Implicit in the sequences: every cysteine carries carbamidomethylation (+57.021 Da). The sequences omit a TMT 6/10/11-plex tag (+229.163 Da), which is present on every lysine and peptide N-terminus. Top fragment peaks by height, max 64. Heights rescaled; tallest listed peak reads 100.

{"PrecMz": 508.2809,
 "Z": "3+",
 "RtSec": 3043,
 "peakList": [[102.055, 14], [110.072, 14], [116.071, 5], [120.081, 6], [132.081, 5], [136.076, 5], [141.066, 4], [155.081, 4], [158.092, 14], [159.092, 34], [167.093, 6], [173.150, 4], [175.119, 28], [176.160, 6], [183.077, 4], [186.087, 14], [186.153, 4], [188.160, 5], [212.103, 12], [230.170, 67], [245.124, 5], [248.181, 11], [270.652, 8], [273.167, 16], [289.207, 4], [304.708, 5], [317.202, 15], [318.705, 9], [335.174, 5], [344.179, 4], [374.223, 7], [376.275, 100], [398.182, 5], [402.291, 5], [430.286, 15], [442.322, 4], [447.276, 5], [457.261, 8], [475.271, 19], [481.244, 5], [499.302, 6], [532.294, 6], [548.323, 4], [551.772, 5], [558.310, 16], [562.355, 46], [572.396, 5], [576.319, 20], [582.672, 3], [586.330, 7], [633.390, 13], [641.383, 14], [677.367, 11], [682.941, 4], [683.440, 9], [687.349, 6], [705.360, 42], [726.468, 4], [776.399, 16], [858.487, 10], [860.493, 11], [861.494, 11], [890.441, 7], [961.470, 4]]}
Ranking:
1) SGTTEANAWK, probability 0.99
Mods: only the fixed ones; Molecular formula: C61[13C]8H109N15[15N]2O21; Intensity explained: 64%; Bonds covered: 9 of 9; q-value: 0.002; Measured neutral mass: 1521.821 Da; Specificity: one end was not made by the enzyme; Order taken from the database: none
Marked peaks: 102.055 (imm E), 158.092 (internal AN-CO), 159.092 (imm W), 186.087 (internal AN), 230.170 (tag ion), 273.167 (y2-NH3++), 289.207 (a1), 317.202 (b1), 374.223 (b2), 376.275 (y1), 447.276 (a3), 457.261 (b3-H2O), 475.271 (b3), 548.323 (a4), 558.310 (b4-H2O), 562.355 (y2), 576.319 (b4), 633.390 (y3), 677.367 (a5), 687.349 (b5-H2O), 705.360 (b5), 776.399 (b6), 890.441 (b7), 961.470 (b8)

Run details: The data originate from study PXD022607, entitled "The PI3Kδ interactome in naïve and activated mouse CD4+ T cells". The material is from Mus musculus. For digestion, trypsin was used. Instrument: Q Exactive Plus (fragmentation by HCD).